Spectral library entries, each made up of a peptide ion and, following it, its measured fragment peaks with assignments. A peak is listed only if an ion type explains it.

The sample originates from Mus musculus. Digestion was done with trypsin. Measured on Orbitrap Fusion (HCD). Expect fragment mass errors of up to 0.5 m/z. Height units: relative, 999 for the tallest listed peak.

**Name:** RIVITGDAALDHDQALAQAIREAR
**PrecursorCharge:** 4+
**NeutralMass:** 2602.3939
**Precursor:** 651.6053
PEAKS
1) 129.11 | 569 "a1"
2) 174.98 | 369 "y1"
3) 185.06 | 481 "b3^2"
4) 246.13 | 262 "y2"
5) 375.16 | 195 "y3"
6) 458.09 | 180 "y8^2"
7) 493.93 | 999 "y13^3"
8) 614.02 | 535 "y11^2"
9) 617.05 | 704 "y17^3"
10) 647.26 | 932 "prec-H2O^4"
11) 671.32 | 538 "y12^2"
12) 789.34 | 533 "b15^2"
13) 797.54 | 772 "y14^2"
14) 845.61 | 428 "b16^2"
15) 897.50 | 480 "b9"
16) 992.48 | 348 "b10-H2O"
17) 1027.46 | 227 "y9"
18) 1125.46 | 168 "b11"
END
Confidence: 99%